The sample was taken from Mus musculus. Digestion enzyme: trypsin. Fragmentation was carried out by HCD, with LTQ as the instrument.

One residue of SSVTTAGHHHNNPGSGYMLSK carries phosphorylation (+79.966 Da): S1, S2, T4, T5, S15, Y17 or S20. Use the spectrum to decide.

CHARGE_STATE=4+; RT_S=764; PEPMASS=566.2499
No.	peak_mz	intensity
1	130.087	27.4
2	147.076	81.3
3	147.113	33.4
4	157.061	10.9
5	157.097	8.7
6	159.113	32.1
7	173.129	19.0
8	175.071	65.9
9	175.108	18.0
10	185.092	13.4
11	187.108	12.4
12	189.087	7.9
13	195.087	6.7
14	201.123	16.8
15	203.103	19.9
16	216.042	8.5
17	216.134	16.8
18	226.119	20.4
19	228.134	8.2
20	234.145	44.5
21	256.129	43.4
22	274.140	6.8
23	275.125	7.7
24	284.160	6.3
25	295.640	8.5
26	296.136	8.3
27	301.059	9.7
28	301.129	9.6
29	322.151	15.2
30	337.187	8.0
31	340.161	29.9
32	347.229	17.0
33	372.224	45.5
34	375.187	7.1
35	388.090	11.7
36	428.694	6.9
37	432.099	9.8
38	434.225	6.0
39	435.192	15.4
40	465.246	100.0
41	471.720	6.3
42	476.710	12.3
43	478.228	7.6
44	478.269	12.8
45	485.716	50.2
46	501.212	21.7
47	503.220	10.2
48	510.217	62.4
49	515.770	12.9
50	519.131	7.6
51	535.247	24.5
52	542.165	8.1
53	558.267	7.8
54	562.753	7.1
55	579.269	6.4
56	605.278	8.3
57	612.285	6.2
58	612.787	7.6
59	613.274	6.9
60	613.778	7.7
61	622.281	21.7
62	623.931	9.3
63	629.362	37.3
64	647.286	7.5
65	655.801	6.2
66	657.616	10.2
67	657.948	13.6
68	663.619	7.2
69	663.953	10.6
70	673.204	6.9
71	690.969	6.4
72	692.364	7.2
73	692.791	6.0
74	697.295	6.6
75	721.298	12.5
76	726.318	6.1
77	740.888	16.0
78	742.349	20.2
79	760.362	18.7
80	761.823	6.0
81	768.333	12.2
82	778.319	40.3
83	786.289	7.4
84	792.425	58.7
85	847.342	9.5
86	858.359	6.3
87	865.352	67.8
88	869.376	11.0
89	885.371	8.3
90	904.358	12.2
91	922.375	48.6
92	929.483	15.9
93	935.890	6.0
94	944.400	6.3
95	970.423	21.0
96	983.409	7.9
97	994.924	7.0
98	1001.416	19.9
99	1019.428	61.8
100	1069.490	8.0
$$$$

The peptide is SSVTTAGHHHNNPGSGY(+79.97)MLSK; the site is Y17. Y17 accounts for y5 at 721.298 and y6 at 778.319, which S15 cannot do. Y17 fits y2 at 234.145, y3 at 347.229 and y4 at 478.269; the alternative, S20, fails to. The signal assigned to y9++ at 510.217, y7 at 865.352 and y9 at 1019.428 is compatible with Y17 and not with T5.

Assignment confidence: 99%
Explained peaks:
m/z 147.11: y1
m/z 234.15: y2
m/z 347.23: y3
m/z 478.27: y4
m/z 721.30: y5
m/z 778.32: y6
m/z 865.35: y7
m/z 922.38: y8
m/z 1019.43: y9
m/z 510.22: y9++
m/z 692.79: y12++
m/z 858.36: y15++
m/z 944.40: y17++
m/z 994.92: y18++
m/z 663.62: y18+++
m/z 175.07: b2
m/z 274.14: b3
m/z 375.19: b4
m/z 622.28: b12++
m/z 130.09: y1-NH3
m/z 216.13: y2-H2O
m/z 847.34: y7-H2O
m/z 904.36: y8-H2O
m/z 1001.42: y9-H2O
m/z 501.21: y9-H2O++
m/z 885.37: y16-NH3++
m/z 935.89: y17-NH3++
m/z 157.06: b2-H2O
m/z 256.13: b3-H2O
m/z 613.27: b12-H2O++
m/z 147.08: a2
m/z 159.11: int. SV-CO
m/z 173.13: int. VT-CO
m/z 175.11: int. TT-CO
m/z 185.09: int. TT-H2O
m/z 187.11: int. SV
m/z 195.09: int. GH
m/z 201.12: int. VT
m/z 203.10: int. TT
m/z 275.13: int. HH
m/z 301.06: int. GY(+79.97)
m/z 388.09: int. SGY(+79.97)
m/z 432.10: int. GY(+79.97)M
m/z 519.13: int. SGY(+79.97)M
m/z 542.17: int. PGSGY(+79.97)
m/z 673.20: int. PGSGY(+79.97)M
m/z 216.04: imm Y(ph)
m/z 613.78: b12-H2O++ isotope
m/z 663.95: y18+++ isotope